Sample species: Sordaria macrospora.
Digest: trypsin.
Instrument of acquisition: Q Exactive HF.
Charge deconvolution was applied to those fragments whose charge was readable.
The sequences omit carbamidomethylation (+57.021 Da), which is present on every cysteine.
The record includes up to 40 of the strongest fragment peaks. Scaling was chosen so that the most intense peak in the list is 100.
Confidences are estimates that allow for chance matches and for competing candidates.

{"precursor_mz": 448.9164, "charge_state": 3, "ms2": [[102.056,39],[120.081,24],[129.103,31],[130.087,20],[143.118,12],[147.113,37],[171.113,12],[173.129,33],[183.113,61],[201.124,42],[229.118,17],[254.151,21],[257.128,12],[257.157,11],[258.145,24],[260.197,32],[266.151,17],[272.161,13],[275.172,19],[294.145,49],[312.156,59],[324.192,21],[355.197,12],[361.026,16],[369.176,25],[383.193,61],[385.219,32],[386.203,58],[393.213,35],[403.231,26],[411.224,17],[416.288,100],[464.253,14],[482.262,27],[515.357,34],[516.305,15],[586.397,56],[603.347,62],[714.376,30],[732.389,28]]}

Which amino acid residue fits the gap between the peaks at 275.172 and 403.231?
Subtraction gives 128.059, which matches the residue mass of glutamine (Q) (128.059).

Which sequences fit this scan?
{"EVLSALESIQQK": "secure"}

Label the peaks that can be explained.
147.113	y1
275.172	y2
403.231	y3
603.347	y5
732.389	y6
229.118	b2
129.103	y1-H2O
130.087	y1-NH3
258.145	y2-NH3
385.219	y3-H2O
386.203	y3-NH3
714.376	y6-H2O
324.192	b3-H2O
411.224	b4-H2O
482.262	b5-H2O
102.056	a1
201.124	a2
254.151	internal LSA-H2O
272.161	internal LSA